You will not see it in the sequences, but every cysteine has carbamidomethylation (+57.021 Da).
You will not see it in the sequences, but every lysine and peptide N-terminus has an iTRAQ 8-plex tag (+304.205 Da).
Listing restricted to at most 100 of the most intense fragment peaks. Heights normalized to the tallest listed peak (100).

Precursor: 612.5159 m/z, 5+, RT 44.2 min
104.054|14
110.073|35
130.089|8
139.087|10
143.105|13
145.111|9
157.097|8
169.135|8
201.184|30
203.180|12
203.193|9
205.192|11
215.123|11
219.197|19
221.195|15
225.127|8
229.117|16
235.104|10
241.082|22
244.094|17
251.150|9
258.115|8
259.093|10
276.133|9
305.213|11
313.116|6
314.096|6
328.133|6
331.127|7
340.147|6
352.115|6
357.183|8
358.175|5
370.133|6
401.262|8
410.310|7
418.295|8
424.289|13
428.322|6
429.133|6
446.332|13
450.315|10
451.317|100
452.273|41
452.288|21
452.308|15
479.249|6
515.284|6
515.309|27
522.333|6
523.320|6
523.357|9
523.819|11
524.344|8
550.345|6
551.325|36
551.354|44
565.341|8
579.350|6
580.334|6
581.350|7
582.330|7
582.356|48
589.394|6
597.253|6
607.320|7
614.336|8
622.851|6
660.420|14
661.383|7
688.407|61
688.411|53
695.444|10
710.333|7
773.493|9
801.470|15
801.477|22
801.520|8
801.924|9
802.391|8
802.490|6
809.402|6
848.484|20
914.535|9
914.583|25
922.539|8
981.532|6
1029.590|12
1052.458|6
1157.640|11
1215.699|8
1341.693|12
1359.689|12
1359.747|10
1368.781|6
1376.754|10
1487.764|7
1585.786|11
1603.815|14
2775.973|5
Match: FVHLLDQSDQDFQEELDLMK
Assignment confidence: 99%
Also possible: none
Modifications: only the fixed ones
Formula: C122[13C]14H212N32[15N]2O43S
Bonds covered: 13 of 19
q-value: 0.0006
Protein: IQ motif containing GTPase activating protein 1 (IQGAP1, A0ABI7Y4J9)
Location: 872-891
Species: Felis catus
Order not fixed by the main ion series: D11-D17
Matched peaks: y1 at 451.317, b3 at 688.407, y2 at 582.356, b2 at 551.354, Imm-H at 110.073, b6(2+) at 515.309, b5 at 914.583, b4 at 801.477, b1 at 452.288, a3 at 660.420, Imm-M at 104.054, a1 at 424.289, b6 at 1029.590, b9-H2O at 1341.693, b7 at 1157.640, cleaved tag at 305.213, b11-NH3 at 1585.786, y3 at 695.444, b9 at 1359.747, a4 at 773.493, a2 at 523.357, b8-NH3(2+) at 614.336, y2-NH3 at 565.341, b10 at 1487.764, int DQS at 331.127, b8(2+) at 622.851, int DQS-H2O at 313.116

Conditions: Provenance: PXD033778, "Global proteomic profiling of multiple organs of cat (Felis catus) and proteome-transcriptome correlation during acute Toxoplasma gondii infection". Source species: Felis catus. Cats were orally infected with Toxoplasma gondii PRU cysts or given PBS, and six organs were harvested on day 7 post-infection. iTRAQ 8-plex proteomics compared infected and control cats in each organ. Sample conditions: time: 7 days post-infection. Protease: trypsin. MS instrument: TripleTOF 5600.